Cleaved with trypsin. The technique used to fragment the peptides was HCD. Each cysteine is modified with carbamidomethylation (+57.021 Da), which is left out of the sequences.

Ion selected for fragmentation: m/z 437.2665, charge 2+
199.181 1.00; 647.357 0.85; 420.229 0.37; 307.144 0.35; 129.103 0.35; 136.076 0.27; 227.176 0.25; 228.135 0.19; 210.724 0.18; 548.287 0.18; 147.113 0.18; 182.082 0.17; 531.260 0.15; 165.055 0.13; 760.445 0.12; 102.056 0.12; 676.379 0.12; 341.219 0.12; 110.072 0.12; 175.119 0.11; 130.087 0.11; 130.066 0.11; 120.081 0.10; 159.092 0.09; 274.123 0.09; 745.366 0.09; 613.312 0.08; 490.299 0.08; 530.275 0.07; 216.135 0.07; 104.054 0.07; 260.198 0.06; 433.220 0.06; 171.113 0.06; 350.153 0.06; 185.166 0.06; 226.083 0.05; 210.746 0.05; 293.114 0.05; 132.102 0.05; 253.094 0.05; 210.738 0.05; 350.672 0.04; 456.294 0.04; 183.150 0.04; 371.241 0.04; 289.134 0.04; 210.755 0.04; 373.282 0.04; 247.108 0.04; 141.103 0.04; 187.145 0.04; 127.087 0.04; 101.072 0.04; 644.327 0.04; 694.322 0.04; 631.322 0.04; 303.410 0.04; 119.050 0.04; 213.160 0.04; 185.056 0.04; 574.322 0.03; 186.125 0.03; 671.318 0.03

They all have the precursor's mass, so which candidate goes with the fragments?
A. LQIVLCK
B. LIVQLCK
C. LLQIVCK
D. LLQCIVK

The answer is B.

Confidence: confident, 99%
Labelled peaks: y1+ (147.11), y2+ (307.14), y3+ (420.23), y4+ (548.29), y5+ (647.36), y6+ (760.45), b2+ (227.18), y1-H2O+ (129.10), y1-NH3+ (130.09), y2-H2O+ (289.13), y4-H2O+ (530.28), y4-NH3+ (531.26), a2+ (199.18), internal IV-CO (185.17), internal IV (213.16), internal VQ (228.14), internal LC (274.12), internal IVQ (341.22), immonium Q (101.07)